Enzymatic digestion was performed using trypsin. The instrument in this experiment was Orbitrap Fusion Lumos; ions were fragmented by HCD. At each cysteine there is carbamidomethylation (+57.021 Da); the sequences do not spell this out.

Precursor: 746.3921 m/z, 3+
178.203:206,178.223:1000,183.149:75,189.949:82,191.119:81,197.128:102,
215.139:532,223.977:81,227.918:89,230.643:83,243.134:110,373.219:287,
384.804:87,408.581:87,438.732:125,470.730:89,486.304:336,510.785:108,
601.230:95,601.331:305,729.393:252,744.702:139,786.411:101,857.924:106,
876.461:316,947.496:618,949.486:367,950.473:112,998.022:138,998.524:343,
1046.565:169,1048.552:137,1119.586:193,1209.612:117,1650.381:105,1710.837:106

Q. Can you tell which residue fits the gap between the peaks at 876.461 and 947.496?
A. The step is 71.035; alanine (A) has residue mass 71.037 and matches it.

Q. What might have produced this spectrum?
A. EIPLAK[+114.0429]DFYVAFQDLPTR, probability 99%

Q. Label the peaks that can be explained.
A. y3 373.219; y4 486.304; y5 601.331; y6 729.393; y7 876.461; y7^2+ 438.732; y8 947.496; y9 1046.565; y16^2+ 998.022; b2 243.134; a2 215.139; internal-PLAK[+114.0429]DF 786.411

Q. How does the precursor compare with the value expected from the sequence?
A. The calculated m/z comes out at 746.3915, for an error of +0.7 ppm.

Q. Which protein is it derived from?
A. DNA replication licensing factor MCM6 (MCM6, Q14566), residues 103 to 120.

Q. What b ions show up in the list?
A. b2.

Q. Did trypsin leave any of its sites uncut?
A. It has none.